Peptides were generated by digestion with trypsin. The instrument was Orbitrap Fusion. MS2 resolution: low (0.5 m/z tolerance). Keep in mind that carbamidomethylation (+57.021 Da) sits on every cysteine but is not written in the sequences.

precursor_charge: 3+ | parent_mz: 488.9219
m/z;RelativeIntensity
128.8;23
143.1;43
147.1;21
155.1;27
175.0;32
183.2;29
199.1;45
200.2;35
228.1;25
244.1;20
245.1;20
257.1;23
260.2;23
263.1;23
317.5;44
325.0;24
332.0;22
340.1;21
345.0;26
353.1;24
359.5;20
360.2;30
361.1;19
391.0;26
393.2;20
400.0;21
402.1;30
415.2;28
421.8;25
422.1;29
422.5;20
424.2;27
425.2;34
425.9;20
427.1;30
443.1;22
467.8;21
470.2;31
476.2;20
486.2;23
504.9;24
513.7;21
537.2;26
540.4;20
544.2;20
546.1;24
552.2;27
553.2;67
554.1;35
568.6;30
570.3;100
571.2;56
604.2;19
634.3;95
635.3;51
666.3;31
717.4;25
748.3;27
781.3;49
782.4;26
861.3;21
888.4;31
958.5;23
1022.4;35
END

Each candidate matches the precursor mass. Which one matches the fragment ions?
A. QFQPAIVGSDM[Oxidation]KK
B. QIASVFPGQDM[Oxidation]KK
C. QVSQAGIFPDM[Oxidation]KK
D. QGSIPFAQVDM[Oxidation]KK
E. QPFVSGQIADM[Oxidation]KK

Option: C; peptide: QVSQAGIFPDM[Oxidation]KK.

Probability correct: 99%
Explained peaks:
634.3	y5+
553.2	b6-H2O+
635.3	y5+ iso1
781.3	y6+
317.5	y5++
1022.4	y9+
666.3	b7-H2O+
422.1	y3+
537.2	y4+
391.0	y6++
782.4	y6+ iso1
228.1	b2+
486.2	a5+
257.1	y2-H2O+
443.1	b4+
147.1	y1+
476.2	y8++